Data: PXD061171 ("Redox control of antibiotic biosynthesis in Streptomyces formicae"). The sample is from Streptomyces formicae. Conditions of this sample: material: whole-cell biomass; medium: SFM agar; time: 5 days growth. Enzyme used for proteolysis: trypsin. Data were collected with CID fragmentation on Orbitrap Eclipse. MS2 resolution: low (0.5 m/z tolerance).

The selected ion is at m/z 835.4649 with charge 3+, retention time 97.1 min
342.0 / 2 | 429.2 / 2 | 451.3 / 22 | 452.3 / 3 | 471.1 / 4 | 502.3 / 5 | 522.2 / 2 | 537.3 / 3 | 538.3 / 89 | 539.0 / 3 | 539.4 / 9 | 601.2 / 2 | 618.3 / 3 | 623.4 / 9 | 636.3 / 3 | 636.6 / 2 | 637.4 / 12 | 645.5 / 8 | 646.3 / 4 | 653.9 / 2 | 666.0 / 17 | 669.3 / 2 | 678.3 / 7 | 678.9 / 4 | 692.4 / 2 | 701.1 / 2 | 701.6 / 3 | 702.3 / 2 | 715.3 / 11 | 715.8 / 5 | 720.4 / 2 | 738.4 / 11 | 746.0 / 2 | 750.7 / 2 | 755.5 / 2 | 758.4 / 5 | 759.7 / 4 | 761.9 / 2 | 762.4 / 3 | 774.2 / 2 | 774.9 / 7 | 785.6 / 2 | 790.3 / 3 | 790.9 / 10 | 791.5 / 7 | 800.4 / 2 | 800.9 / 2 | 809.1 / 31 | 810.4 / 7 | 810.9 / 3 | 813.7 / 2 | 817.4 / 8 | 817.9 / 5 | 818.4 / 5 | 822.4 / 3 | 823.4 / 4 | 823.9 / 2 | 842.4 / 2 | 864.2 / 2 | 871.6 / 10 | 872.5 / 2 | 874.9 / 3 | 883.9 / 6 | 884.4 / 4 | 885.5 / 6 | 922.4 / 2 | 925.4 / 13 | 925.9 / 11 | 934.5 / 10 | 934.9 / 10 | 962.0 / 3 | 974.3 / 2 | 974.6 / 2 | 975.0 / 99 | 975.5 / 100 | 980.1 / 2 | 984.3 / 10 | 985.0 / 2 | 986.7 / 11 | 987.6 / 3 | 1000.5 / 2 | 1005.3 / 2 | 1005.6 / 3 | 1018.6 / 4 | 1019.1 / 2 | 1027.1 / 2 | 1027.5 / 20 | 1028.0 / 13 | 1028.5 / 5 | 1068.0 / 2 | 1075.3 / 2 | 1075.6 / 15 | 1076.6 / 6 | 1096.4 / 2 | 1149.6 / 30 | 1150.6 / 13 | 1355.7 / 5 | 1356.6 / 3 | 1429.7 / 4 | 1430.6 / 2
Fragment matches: y1 at 451.3, y2 at 538.3, y3 at 637.4, y4 at 738.4, y5 at 885.5, y9 at 1355.7, y9(2+) at 678.3, y11(2+) at 817.4, b4 at 645.5, b5 at 758.4, b6 at 871.6, b7 at 986.7, b8 at 1149.6, b12(2+) at 810.4, b13(2+) at 883.9, b14(2+) at 934.5, b15(2+) at 984.3, y4-H2O at 720.4, b13-H2O(2+) at 874.9, b14-H2O(2+) at 925.4, b15-H2O(2+) at 975.0, b16(2+) or y15-H2O(2+) at 1027.5, y1+i at 452.3, b4+i at 646.3, b6+i at 872.5, b7+i at 987.6, b8+i at 1150.6, y9+i at 1356.6
Sequences that fit:
* (tmtpro)-GALVLLDYPDEEFTVSK(tmtpro) - 0.99
Monoisotopic mass: 2503.3707 Da
Precursor error: +0.9 ppm
Bond coverage: 10 of 16
Protein's organism: Streptomyces formicae
Neutral mass: 2503.373 Da